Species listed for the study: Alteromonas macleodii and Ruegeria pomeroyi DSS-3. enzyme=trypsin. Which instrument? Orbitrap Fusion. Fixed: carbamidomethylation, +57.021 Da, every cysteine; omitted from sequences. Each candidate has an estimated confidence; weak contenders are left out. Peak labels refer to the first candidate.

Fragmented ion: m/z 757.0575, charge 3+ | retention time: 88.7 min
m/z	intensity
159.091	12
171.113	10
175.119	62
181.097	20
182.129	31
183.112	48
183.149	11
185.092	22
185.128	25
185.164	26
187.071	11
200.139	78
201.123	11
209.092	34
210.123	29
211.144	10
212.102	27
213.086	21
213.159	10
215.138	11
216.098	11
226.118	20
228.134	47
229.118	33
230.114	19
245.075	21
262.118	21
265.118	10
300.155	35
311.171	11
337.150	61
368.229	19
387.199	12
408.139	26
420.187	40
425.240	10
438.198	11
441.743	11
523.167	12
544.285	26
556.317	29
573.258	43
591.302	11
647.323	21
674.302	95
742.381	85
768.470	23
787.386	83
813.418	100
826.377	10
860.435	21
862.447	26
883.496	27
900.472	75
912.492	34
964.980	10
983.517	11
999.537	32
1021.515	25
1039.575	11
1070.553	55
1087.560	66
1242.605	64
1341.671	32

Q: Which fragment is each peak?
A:
y1 175.12
a2 200.14
b2-H2O 210.12
b2 228.13
y3-NH3 368.23
b4-NH3 425.24
y5 556.32
b11-H2O++ 591.30
y7 742.38
y8 813.42
y9 912.49
y19++ 964.98
y10 983.52
y20++ 1021.52
y11 1070.55
y13 1242.61
y14 1341.67

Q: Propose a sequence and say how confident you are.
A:
1) QVLTFTTHVGDSAVAGEGNPIR: 99%
Further peaks fit a co-eluting peptide: EPQTYEDYDEVIITHTCR/3 at m/z 757.01, with y4 573.26, y5 674.30, y6 787.39, y7 900.47, y8 999.54